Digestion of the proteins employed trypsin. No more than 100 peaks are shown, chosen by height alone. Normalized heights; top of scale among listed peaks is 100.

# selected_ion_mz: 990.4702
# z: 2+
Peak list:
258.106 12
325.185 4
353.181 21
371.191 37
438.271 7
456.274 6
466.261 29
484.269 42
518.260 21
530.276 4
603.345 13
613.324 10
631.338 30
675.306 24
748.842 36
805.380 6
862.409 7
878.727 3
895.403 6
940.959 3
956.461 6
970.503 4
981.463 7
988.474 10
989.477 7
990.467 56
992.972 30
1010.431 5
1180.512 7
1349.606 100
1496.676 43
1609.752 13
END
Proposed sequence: EQIIFPEIDYDK(+100.02)VDR
Conf.: 25%
Other possibilities: another sequence or form (prob. 75%)
Interpreted peaks: b2 258.106, b3-H2O 353.181, b3 371.191, a4 456.274, b4-H2O 466.261, b4 484.269, a5 603.345, b5-H2O 613.324, b5 631.338, y10 2+ 675.306, y11 2+ 748.842, y12 2+ 805.380, y6 895.403, b8 970.503, parent-H2O 2+ 981.463, parent 2+ 990.467, y7 1010.431, y10 1349.606, y11 1496.676, y12 1609.752